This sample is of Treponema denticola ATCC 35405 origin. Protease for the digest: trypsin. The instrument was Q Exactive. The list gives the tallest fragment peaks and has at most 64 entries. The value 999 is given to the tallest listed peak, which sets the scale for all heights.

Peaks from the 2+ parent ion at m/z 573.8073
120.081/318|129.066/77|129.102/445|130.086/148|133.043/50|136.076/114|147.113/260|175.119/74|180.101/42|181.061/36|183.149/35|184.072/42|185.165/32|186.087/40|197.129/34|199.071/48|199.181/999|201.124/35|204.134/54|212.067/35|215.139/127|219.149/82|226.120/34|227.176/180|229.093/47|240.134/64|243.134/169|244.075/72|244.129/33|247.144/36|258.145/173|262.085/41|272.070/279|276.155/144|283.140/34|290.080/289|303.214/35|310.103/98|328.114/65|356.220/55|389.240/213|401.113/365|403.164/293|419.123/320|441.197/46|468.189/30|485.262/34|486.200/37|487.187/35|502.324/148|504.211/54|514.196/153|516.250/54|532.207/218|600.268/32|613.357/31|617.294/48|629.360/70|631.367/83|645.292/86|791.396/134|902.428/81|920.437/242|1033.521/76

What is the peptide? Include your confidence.
IIEC[Carbamidomethyl]ELLEK, 99%

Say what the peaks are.
y1 +K at 147.113, y2 +E at 276.155, y3 +L at 389.240, y4 +L at 502.324, y5 +E at 631.367, y6 +C[Carbamidomethyl] at 791.396, y7 +E at 920.437, y8 +I at 1033.521, b2 +II at 227.176, b3 +E at 356.220, b4 +C[Carbamidomethyl] at 516.250, b5 +E at 645.292, y1-18 at 129.102, y1-17 at 130.086, y2-18 at 258.145, y5-18 at 613.357, y7-18 at 902.428, a2 at 199.181, a5 at 617.294, int(EC[Carbamidomethyl]E-18) at 401.113, int(IEC[Carbamidomethyl]) at 403.164, int(EC[Carbamidomethyl]E) at 419.123, int(ELLE) at 485.262, int(IEC[Carbamidomethyl]E) at 532.207, imm. C(cam) at 133.043

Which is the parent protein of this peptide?
cysteine-S-conjugate beta-lyase (TDE_1669, Q73M41), residues 137 to 145.

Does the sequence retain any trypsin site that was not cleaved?
None were missed.